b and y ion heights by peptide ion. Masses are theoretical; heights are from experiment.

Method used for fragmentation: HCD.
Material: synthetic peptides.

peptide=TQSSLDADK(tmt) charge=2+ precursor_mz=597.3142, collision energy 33
677.367 999 "y4",
964.515 999 "y7",
230.114 969 "b2",
562.340 599 "y3",
376.276 490 "y1",
491.303 420 "y2",
877.483 400 "y6",
790.451 300 "y5",
317.146 250 "b3",
404.178 50 "b4"

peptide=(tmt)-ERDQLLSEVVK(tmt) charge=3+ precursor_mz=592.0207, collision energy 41
376.276 999 "y1",
475.344 959 "y2",
315.674 669 "b3^2",
600.825 599 "b8^2",
574.413 410 "y3",
379.703 390 "b4^2",
790.487 390 "y5",
630.341 300 "b3",
515.314 250 "b2",
436.245 230 "b5^2",
492.787 230 "b6^2",
536.303 230 "b7^2",
1200.642 200 "b8",
650.359 170 "b9^2",
703.455 170 "y4",
871.484 110 "b5",
758.399 100 "b4",
903.571 90 "y6",
258.161 80 "b2^2",
359.213 70 "b1",
699.893 40 "b10^2",
984.568 40 "b6",
1071.600 40 "b7",
1299.711 40 "b9",
708.425 30 "y10^2",
238.176 20 "y2^2",
1259.741 20 "y9",
1398.779 20 "b10",
1016.655 10 "y7"

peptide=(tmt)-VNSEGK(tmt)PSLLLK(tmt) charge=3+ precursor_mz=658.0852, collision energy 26
537.321 999 "b6^2",
822.508 529 "y11^2",
899.613 440 "y6",
742.448 350 "b10^2",
685.906 300 "b9^2",
329.239 250 "b1",
376.276 210 "y1",
489.360 190 "y2",
798.990 190 "b11^2",
602.444 180 "y3",
659.356 150 "b4",
629.364 140 "b8^2",
765.487 120 "y10^2",
443.282 80 "b2",
715.528 80 "y4",
450.310 60 "y6^2",
721.971 60 "y9^2",
530.314 40 "b3",
628.939 40 "y7^2",
802.560 40 "y5",
585.848 30 "b7^2"

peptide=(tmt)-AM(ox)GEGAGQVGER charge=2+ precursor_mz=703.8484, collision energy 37
175.119 999 "y1",
773.390 908 "y8",
959.454 908 "y10",
301.207 726 "b1",
947.445 363 "b8",
361.183 182 "y3",
460.251 182 "y4",
634.307 182 "b4",
645.331 182 "y6",
691.328 182 "b5",
762.365 182 "b6",
819.387 182 "b7",
902.433 182 "y9",
448.243 91 "b2",
716.369 91 "y7",
1106.490 91 "y11",
1232.578 91 "b11"

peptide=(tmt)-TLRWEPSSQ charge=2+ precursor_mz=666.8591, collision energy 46
331.218 999 "b1",
147.076 964 "y1",
234.108 655 "y2",
418.193 551 "y4",
458.266 310 "b5^2",
600.403 310 "b3",
321.140 172 "y3",
915.525 172 "b5",
393.745 103 "b4^2",
506.793 103 "b6^2",
1002.500 103 "y8",
593.825 69 "b8^2",
786.482 69 "b4",
550.309 34 "b7^2"

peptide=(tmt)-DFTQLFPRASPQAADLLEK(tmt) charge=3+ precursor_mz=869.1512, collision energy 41
345.197 999 "b1",
376.276 899 "y1",
721.372 829 "b4",
834.456 599 "b5",
937.984 569 "b15^2",
505.318 509 "y2",
731.486 430 "y4",
981.524 380 "b6",
593.313 340 "b3",
492.266 320 "b2",
618.402 270 "y3",
846.513 160 "y5",
917.551 150 "y6",
617.843 120 "b8^2",
809.433 110 "b12^2",
988.588 100 "y7",
994.526 80 "b16^2",
844.952 60 "b13^2",
880.470 60 "b14^2",
1131.128 60 "y18^2",
1213.699 60 "y9",
696.877 50 "b10^2",
812.965 40 "y13^2",
886.499 30 "y14^2",
1057.594 30 "y17^2",
1371.768 30 "y11",
943.041 20 "y15^2"

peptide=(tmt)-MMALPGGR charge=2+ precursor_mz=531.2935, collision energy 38
563.288 999 "b3",
676.372 648 "b4",
175.119 563 "y1",
386.215 510 "y4",
361.211 500 "b1",
492.251 372 "b2",
701.376 298 "y7",
570.336 202 "y6",
499.299 128 "y5",
232.140 53 "y2",
289.162 42 "y3",
830.447 42 "b6"